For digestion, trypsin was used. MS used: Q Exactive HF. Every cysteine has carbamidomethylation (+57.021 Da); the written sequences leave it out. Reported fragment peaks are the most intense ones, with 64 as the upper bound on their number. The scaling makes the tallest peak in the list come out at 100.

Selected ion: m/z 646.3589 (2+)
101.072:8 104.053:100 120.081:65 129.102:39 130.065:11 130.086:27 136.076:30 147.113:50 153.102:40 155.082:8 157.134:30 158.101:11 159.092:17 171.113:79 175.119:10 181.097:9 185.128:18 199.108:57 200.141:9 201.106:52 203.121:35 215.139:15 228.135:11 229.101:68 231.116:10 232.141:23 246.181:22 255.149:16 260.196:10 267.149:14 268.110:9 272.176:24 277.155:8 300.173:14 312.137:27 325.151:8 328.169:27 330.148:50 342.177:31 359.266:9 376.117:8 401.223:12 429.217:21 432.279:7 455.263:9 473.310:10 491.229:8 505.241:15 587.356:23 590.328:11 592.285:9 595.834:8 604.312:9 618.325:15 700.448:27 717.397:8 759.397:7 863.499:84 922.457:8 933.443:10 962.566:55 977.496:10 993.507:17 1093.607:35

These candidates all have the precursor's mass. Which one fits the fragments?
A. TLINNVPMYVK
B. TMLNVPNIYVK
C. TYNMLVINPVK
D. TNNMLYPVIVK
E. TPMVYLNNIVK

Option: E; peptide: TPMVYLNNIVK. Compare the matched b and y ions: 4 for A, 3 for B, 3 for C, 6 for D and 14 for E.

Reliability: 99%
Annotated peaks:
147.11 y1
246.18 y2
359.27 y3
473.31 y4
587.36 y5
863.50 y7
962.57 y8
1093.61 y9
595.83 y10²⁺
199.11 b2
330.15 b3
429.22 b4
592.29 b5
933.44 b8
129.10 y1-H2O
130.09 y1-NH3
181.10 b2-H2O
312.14 b3-H2O
171.11 a2
401.22 a4
200.14 internal-LN-CO
201.11 internal-PM-CO
203.12 internal-MV-CO
228.14 internal-LN
229.10 internal-PM
231.12 internal-MV
277.16 internal-YL
328.17 internal-PMV
342.18 internal-LNN
455.26 internal-LNNI
491.23 internal-PMVY
505.24 internal-YLNN
604.31 internal-PMVYL
104.05 imm(M)
136.08 imm(Y)